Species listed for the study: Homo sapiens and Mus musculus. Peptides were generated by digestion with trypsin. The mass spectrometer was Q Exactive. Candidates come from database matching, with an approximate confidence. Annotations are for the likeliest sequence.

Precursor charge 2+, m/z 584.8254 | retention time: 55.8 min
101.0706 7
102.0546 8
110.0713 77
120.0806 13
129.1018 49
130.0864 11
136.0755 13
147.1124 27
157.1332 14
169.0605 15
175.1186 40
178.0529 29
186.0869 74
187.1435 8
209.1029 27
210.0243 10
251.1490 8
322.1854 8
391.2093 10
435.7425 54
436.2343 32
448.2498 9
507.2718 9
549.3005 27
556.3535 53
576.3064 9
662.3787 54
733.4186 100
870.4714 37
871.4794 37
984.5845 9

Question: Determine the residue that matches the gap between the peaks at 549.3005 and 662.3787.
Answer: Between the peaks lies a gap of 113.0782, matching leucine or isoleucine (L/I), for which the residue mass is 113.0841.

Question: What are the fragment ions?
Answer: 175.1186 y1 +R, 448.2498 y4 +SVS, 549.3005 y5 +T, 662.3787 y6 +L, 733.4186 y7 +A, 870.4714 y8 +H, 435.7425 y8 2+, 186.0869 b2 +GQ, 436.2343 b4 +LH, 507.2718 b5 +A, 169.0605 b2-NH3, 576.3064 parent-NH3 2+, 209.1029 internal-HA, 251.1490 internal-LH, 322.1854 internal-LHA, 101.0706 imm(Q), 110.0713 imm(H), 871.4794 y8 M+1

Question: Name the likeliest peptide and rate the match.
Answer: GQLHALTSVSR (prob. 99%)